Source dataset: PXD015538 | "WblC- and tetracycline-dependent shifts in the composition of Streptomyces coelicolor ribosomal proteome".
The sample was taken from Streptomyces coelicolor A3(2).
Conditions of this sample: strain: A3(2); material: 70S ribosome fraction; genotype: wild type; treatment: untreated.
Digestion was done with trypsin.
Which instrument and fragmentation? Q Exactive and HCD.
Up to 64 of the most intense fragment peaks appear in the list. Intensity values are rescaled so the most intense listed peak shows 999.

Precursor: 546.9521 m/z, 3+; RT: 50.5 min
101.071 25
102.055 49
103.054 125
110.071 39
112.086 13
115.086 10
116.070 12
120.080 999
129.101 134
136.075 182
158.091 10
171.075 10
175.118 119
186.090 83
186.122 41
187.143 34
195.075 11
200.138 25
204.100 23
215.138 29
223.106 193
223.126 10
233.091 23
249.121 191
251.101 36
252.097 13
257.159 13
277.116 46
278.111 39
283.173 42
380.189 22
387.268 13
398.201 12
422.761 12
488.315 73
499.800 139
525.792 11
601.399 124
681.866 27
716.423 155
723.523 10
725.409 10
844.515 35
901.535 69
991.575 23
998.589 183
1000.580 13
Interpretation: FESYNPGKDLTLVR
How sure: 0.99
Formula: C74H115N19O23
Theoretical neutral mass: 1637.8413 Da
Precursor error: -4.2 ppm
Backbone bonds with an ion: 9 of 13
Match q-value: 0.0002
Protein: Oligopeptide-binding lipoprotein (SCO5477, O86572)
Position in protein: 252-265
Neutral mass: 1637.834 Da
Annotated peaks: 175.118 = y1, 387.268 = y3, 488.315 = y4, 601.399 = y5, 716.423 = y6, 844.515 = y7, 422.761 = y7^2, 901.535 = y8, 998.589 = y9, 499.800 = y9^2, 681.866 = y12^2, 277.116 = b2, 158.091 = y1-NH3, 257.159 = y2-NH3, 249.121 = a2, 186.122 = int GK, 187.143 = int LT-CO, 215.138 = int LT, 223.106 = int SY-CO, 233.091 = int SY-H2O, 251.101 = int SY, 278.111 = int YN, 283.173 = int PGK, 398.201 = int PGKD, 102.055 = immonium E, 112.086 = immonium R-NH3, 120.080 = immonium F, 136.075 = immonium Y